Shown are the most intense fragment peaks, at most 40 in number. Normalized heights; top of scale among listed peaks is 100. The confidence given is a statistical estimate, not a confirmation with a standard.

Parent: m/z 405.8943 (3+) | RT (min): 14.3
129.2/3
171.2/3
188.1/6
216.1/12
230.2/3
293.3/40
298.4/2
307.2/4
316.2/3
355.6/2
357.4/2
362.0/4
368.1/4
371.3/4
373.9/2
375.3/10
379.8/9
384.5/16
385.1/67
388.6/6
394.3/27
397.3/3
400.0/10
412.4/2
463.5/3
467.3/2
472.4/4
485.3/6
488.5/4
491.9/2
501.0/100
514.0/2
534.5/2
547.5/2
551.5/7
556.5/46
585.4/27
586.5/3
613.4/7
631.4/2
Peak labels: 216.1 is b2, 293.3 is y5++, 316.2 is b6++, 375.3 is y3, 385.1 is b4-NH3, 400.0 is precursor-H2O+++, 472.4 is y8++, 485.3 is b5-H2O, 488.5 is y4, 501.0 is y9++, 551.5 is y10++, 585.4 is y5, 586.5 is y5 isotope, 613.4 is b6-H2O, 631.4 is b6
Proposed peptide: NTGETKPISLR (very strong)
Chemical formula: C51H90N16O18 | Calculated monoisotopic mass: 1214.6619 Da | Backbone bonds with an ion: 6 of 10 | Observed mass: 1214.661 Da

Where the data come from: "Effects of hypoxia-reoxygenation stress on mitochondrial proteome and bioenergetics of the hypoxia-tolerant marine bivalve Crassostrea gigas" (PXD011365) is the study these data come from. The sample was obtained from Magallana gigas. Recorded for this sample: material: gill mitochondria. Peptides were generated by digestion with trypsin. The fragmentation method was CID. Low-resolution MS/MS; allow 0.5 m/z on fragment masses.